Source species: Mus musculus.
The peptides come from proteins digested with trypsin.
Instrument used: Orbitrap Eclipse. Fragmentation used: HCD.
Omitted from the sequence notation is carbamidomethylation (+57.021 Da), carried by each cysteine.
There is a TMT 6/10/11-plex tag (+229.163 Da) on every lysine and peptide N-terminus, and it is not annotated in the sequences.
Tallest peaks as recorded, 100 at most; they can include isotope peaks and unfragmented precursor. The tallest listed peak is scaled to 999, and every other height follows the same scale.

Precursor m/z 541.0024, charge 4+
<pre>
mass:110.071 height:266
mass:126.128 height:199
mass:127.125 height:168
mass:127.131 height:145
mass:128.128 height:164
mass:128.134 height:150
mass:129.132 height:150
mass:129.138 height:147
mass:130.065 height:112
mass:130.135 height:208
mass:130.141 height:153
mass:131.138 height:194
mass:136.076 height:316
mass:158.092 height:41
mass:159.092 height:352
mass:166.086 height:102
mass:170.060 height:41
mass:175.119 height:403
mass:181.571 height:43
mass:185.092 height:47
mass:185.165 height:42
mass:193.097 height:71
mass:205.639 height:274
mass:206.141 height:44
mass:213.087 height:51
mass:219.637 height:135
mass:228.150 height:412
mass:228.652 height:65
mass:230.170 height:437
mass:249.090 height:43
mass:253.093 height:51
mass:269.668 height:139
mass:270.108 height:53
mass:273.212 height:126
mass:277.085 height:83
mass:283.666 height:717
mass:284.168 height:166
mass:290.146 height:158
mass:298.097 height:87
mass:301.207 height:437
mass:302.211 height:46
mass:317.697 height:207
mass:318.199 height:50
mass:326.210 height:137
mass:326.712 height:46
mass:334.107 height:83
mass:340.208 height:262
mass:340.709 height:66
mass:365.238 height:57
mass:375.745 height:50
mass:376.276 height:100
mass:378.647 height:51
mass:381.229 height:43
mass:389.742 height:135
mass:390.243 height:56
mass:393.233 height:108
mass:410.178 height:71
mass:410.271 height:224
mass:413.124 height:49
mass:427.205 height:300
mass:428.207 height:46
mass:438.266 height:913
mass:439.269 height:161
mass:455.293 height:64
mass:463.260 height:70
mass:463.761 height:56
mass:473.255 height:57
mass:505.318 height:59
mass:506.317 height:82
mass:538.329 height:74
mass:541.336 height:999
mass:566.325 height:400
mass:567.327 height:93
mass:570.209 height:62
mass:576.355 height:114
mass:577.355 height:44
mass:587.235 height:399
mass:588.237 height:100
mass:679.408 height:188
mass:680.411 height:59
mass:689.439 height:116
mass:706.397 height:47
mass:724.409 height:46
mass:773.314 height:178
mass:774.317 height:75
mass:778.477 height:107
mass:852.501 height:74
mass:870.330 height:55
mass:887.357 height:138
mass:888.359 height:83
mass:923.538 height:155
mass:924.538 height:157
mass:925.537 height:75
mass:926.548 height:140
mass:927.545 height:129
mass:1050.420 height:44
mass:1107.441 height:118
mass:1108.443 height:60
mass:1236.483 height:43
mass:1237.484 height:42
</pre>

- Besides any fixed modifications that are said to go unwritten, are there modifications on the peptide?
  Yes; oxidation on M6.

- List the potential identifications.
  AHQLVM[Oxidation]EGYNWCHDR
ID confidence: very strong, 99%

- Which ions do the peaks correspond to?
  110.071 immonium H, 126.128 tag reporter, 127.125 tag reporter, 127.131 tag reporter, 128.128 tag reporter, 128.134 tag reporter, 129.132 tag reporter, 129.138 tag reporter, 130.135 tag reporter, 130.141 tag reporter, 131.138 tag reporter, 136.076 immonium Y, 158.092 y(1)-NH3, 159.092 immonium W, 175.119 y(1), 219.637 b(2)++, 230.170 intact tag, 249.090 int(M[Oxidation]E-CO), 253.093 int(HD), 273.212 a(1), 277.085 int(M[Oxidation]E), 283.666 b(3)++, 284.168 b(3)++ isotope, 290.146 y(2), 298.097 int(CH), 301.207 b(1), 302.211 b(1) isotope, 334.107 int(M[Oxidation]EG), 340.208 b(4)++, 340.709 b(4)++ isotope, 378.647 y(5)-NH3++, 381.229 b(5)-NH3++, 389.742 b(5)++, 390.243 b(5)++ isotope, 410.178 y(3)-NH3, 410.271 a(2), 413.124 int(CHD), 427.205 y(3), 428.207 y(3) isotope, 438.266 b(2), 439.269 b(2) isotope, 463.260 b(6)++, 463.761 b(6)++ isotope, 538.329 a(3), 566.325 b(3), 567.327 b(3) isotope, 570.209 y(4)-NH3, 587.235 y(4), 588.237 y(4) isotope, 679.408 b(4), 680.411 b(4) isotope, 773.314 y(5), 774.317 y(5) isotope, 778.477 b(5), 870.330 y(6)-NH3, 887.357 y(6), 888.359 y(6) isotope, 1050.420 y(7), 1107.441 y(8), 1108.443 y(8) isotope, 1236.483 y(9), 1237.484 y(9) isotope

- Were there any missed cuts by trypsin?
  No missed cleavages.

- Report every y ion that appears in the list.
  y1, y2, y3, y4, y5, y6, y7, y8 and y9.

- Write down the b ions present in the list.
  b1, b2, b3, b4, b5 and b6.

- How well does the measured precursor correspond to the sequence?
  The theoretical m/z is 541.0031, which gives an error of -1.3 ppm.